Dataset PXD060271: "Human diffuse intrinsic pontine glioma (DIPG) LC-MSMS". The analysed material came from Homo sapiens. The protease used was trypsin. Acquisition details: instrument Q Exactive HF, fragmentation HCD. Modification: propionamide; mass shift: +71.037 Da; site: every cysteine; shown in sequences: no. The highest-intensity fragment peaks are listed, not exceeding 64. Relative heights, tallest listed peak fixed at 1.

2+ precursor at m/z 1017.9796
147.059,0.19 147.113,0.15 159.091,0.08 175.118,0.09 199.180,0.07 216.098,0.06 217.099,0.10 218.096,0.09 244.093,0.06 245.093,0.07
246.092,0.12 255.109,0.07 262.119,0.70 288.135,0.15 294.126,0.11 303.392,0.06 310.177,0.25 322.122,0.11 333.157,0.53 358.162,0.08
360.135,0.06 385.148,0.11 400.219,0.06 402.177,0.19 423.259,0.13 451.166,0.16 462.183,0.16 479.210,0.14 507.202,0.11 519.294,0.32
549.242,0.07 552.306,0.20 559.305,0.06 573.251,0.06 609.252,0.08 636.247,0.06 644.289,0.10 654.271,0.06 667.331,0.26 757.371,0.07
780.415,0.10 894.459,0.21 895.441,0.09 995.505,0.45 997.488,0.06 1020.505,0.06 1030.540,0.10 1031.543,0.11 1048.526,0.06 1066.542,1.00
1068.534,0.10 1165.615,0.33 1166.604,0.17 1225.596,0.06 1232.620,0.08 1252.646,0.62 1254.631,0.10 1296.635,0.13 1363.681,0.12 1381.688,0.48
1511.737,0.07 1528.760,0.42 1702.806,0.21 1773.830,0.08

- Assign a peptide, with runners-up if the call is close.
  * FNACFESVATNIDEIYK - secure, 99%

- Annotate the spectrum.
  147.113 y1
310.177 y2
423.259 y3
552.306 y4
667.331 y5
780.415 y6
894.459 y7
995.505 y8
1066.542 y9
1165.615 y10
1252.646 y11
1381.688 y12
1528.760 y13
1702.806 y14
1773.830 y15
262.119 b2
333.157 b3
507.202 b4
654.271 b5
1048.526 y9-H2O
1363.681 y12-H2O
1511.737 y13-NH3
245.093 b2-NH3
479.210 a4
216.098 internal TN
218.096 internal AC-CO
246.092 internal AC
294.126 internal CF-CO
322.122 internal CF
358.162 internal IDE
360.135 internal NAC
400.219 internal ATNI
451.166 internal CFE

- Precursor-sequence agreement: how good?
  Against the calculated m/z of 1017.9775, the error is +2.1 ppm.

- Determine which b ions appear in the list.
  b2, b3, b4 and b5.

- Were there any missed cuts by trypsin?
  No, none.

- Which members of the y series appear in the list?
  y1, y2, y3, y4, y5, y6, y7, y8, y9, y10, y11, y12, y13, y14 and y15.